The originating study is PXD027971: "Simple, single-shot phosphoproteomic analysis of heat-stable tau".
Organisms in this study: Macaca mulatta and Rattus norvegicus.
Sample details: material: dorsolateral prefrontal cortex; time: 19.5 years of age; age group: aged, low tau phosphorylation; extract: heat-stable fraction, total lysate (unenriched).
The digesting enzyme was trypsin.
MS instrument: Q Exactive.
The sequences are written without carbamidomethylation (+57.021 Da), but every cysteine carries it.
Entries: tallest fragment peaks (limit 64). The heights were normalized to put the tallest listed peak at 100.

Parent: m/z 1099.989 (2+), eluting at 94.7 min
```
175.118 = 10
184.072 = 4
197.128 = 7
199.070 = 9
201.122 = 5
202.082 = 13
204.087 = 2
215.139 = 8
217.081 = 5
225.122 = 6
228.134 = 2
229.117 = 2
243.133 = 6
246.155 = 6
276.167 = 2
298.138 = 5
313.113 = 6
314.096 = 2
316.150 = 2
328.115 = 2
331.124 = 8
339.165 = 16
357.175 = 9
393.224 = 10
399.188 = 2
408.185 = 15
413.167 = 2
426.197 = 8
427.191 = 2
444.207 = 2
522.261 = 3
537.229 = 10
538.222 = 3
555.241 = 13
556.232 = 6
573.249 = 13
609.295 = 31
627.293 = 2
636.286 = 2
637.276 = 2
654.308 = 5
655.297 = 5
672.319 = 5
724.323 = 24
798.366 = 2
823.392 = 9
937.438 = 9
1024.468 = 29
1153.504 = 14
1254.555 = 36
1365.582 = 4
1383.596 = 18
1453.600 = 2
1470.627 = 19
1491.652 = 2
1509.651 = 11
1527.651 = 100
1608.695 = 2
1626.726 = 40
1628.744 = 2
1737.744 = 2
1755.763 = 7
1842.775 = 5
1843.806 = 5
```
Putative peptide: ELNSEVGSETESNVDSEFAR (0.99)
Bond coverage: 18 of 19
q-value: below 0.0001
Precursor neutral mass: 2197.963 Da
Residues the ladder does not order: E1-L2
Fragment matches: y1 (175.118) | internal NS-H2O (184.072) | internal SE-H2O (199.070) | internal EV-CO (201.122) | internal NS (202.082) | a2 (215.139) | internal SE (217.081) | b2-H2O (225.122) | internal LN (228.134) | internal EV (229.117) | b2 (243.133) | y2 (246.155) | internal SEV-H2O (298.138) | internal NSE-H2O (313.113) | internal SEV (316.150) | internal NSE (331.124) | b3-H2O (339.165) | b3 (357.175) | y3 (393.224) | b4-H2O (426.197) | b4 (444.207) | y4 (522.261) | b5-H2O (555.241) | b5 (573.249) | y5 (609.295) | b6-H2O (654.308) | b6-NH3 (655.297) | b6 (672.319) | y6 (724.323) | b8-H2O (798.366) | y7 (823.392) | y8 (937.438) | y9 (1024.468) | y10 (1153.504) | y11 (1254.555) | y12-H2O (1365.582) | y12 (1383.596) | y13-NH3 (1453.600) | y13 (1470.627) | y14-H2O (1509.651) | y14 (1527.651) | y15-H2O (1608.695) | y15 (1626.726) | y16-H2O (1737.744) | y16 (1755.763)